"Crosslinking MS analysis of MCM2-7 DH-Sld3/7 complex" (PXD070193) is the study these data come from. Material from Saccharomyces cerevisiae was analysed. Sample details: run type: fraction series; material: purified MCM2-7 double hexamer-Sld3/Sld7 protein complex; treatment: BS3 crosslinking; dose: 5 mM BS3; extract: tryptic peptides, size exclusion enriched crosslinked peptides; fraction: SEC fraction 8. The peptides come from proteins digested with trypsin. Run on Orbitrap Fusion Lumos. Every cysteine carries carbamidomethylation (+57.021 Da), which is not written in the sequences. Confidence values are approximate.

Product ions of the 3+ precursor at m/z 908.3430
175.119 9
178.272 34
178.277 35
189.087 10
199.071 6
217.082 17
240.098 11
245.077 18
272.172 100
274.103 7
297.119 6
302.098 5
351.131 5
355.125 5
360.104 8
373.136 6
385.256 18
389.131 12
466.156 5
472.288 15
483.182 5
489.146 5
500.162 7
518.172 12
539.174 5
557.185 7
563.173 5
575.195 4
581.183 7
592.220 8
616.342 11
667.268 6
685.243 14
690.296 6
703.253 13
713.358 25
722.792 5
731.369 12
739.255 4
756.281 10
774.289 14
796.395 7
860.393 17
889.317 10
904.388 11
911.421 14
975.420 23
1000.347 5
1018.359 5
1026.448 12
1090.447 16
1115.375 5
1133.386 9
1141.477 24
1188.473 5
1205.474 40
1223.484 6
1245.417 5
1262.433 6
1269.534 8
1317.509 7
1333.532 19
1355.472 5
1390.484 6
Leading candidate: SEGDEGQADEDEQQDDDM[+15.9949]N[-17.0265]GSSLPR
Assignment confidence: 75%
Observed mass: 2722.007 Da
Matched peaks: [(175.119, "y1"), (189.087, "a2"), (199.071, "b2-H2O"), (217.082, "b2"), (245.077, "int. DE"), (272.172, "y2"), (274.103, "b3"), (302.098, "int. EGD"), (355.125, "int. DEQ-H2O"), (360.104, "int. DED"), (373.136, "int. DEQ"), (385.256, "y3"), (389.131, "b4"), (472.288, "y4"), (489.146, "int. DEDE"), (500.162, "b5-H2O"), (518.172, "b5"), (557.185, "b6-H2O"), (575.195, "b6"), (616.342, "y6"), (667.268, "y12 2+"), (685.243, "b7-H2O"), (703.253, "b7"), (713.358, "y7"), (722.792, "y13-NH3 2+"), (756.281, "b8-H2O"), (774.289, "b8"), (796.395, "y8-CH4SO"), (860.393, "y8"), (889.317, "b9"), (911.421, "y9-CH4SO"), (975.420, "y9"), (1000.347, "b10-H2O"), (1018.359, "b10"), (1026.448, "y10-CH4SO"), (1090.447, "y10"), (1115.375, "b11-H2O"), (1133.386, "b11"), (1141.477, "y11-CH4SO"), (1205.474, "y11"), (1262.433, "b12"), (1269.534, "y12-CH4SO"), (1333.532, "y12"), (1390.484, "b13")]